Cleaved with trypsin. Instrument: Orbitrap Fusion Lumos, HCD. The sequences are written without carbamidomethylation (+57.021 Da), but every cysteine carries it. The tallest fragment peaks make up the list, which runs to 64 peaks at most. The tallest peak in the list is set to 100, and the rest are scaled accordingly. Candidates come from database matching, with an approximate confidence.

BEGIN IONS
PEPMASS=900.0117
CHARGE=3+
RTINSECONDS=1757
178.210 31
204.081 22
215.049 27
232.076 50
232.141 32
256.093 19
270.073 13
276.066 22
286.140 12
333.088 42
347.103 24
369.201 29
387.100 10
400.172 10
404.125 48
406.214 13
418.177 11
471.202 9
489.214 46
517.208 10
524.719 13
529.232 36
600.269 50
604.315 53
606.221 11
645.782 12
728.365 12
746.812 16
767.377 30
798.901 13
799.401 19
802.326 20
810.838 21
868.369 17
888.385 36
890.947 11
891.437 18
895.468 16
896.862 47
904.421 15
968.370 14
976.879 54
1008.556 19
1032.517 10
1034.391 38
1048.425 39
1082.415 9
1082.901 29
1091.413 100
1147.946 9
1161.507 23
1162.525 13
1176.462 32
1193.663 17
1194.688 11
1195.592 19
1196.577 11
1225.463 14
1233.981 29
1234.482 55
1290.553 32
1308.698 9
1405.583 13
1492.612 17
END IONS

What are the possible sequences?
ACDGINDCGDQSDELCCKACHGR (0.99)

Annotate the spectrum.
232.14 y2 +GR
369.20 y3 +H
529.23 y4 +C
600.27 y5 +A
728.37 y6 +K
1048.43 y8 +CC
524.72 y8 2+
1161.51 y9 +L
1290.55 y10 +E
645.78 y10 2+
1405.58 y11 +D
1492.61 y12 +S
746.81 y12 2+
810.84 y13 2+ +Q
896.86 y15 2+ +GD
976.88 y16 2+ +C
1034.39 y17 2+ +D
1091.41 y18 2+ +N
1147.95 y19 2+ +I
1176.46 y20 2+ +G
1233.98 y21 2+ +D
232.08 b2 +AC
347.10 b3 +D
404.13 b4 +G
517.21 b5 +I
802.33 y13-NH3 2+
968.37 y16-NH3 2+
1082.42 y18-H2O 2+
1082.90 y18-NH3 2+
1225.46 y21-NH3 2+
204.08 a2
489.21 a5
276.07 internal-CD
286.14 internal-DGI
333.09 internal-CDG
1234.48 y21 2+ M+1
Probably co-isolated: TTCQDGKLKYPTCVK [z=2] - y3 406.21, y5 604.32, b5 606.22, y6 767.38, y7 895.47, b8 904.42, y8 1008.56, b9 1032.52, y11 1308.70